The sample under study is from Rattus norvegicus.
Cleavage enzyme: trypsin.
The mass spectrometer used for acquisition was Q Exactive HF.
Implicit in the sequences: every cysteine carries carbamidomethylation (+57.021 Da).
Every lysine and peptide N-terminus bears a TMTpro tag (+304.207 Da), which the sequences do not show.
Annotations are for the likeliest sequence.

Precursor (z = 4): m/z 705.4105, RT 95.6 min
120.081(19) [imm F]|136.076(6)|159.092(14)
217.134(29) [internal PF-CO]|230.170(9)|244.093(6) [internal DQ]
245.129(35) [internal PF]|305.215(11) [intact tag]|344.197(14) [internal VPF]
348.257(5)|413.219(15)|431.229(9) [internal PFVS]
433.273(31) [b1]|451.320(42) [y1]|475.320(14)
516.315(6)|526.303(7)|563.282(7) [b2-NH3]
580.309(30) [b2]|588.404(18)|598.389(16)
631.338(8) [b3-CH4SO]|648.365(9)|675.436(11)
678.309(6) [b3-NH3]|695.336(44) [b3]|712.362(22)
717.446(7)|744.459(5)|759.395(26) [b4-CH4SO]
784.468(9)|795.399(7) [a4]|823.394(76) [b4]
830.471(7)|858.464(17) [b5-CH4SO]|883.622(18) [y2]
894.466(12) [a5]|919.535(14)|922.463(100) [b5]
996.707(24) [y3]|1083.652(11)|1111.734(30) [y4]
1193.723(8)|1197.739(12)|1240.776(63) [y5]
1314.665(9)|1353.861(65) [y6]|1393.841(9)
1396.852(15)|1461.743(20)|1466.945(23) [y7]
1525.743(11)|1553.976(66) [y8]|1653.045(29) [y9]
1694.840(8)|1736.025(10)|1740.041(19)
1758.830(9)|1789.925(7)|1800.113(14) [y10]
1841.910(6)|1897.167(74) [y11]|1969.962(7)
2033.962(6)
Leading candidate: QM[+15.9949]DQVPFVSLIEDLKK - confident, 99%
Chemical formula: C109[13C]21H215N23[15N]6O36S; Precursor error: -0.1 ppm; Explained intensity: 72%; Bond coverage: 15 of 15; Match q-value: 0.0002; Measured neutral mass: 2817.613 Da